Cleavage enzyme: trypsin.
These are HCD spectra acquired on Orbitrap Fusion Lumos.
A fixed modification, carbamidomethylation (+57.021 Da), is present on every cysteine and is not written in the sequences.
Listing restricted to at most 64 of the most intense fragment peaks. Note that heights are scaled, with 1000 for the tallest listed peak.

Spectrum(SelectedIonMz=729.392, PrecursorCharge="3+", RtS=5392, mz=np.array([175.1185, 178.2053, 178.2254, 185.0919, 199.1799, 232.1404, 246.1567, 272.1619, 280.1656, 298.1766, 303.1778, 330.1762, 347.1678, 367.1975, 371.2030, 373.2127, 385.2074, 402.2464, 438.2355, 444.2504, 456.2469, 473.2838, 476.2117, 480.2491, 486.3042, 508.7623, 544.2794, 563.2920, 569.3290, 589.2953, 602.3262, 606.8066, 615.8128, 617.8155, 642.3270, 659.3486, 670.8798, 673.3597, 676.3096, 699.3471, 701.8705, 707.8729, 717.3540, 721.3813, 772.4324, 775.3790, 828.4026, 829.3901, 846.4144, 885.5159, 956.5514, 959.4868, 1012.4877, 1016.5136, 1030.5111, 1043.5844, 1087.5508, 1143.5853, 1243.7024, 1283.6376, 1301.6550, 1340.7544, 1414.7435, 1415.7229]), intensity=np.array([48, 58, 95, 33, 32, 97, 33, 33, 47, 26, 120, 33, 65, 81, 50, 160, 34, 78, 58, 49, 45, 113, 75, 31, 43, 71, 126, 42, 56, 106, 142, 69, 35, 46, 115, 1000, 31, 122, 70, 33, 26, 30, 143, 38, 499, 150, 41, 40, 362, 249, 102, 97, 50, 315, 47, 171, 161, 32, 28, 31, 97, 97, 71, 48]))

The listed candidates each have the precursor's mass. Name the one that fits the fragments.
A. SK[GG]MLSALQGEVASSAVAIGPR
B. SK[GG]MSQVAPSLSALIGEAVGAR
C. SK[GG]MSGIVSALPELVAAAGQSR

B, SK[GG]MSQVAPSLSALIGEAVGAR. b and y ions matched: 2 for A, 23 for B and 3 for C.

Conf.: 0.99
Peak assignments:
mz,ion
175.12,y1
246.16,y2
303.18,y3
402.25,y4
473.28,y5
602.33,y6
659.35,y7
772.43,y8
885.52,y9
956.55,y10
1043.58,y11
1243.70,y13
1340.75,y14
670.88,y14^2+
330.18,b2
676.31,b5
775.38,b6
846.41,b7
1143.59,b10
615.81,b11^2+
1301.66,b12
1414.74,b13
707.87,b13^2+
642.33,y7-NH3
828.40,b7-H2O
829.39,b7-NH3
1012.49,b9-H2O
563.29,b10-H2O^2+
606.81,b11-H2O^2+
1283.64,b12-H2O
185.09,int(PS)
272.16,int(LSA)
280.17,int(PSL-H2O)
298.18,int(PSL)
385.21,int(PSLS)
456.25,int(PSLSA)
569.33,int(PSLSAL)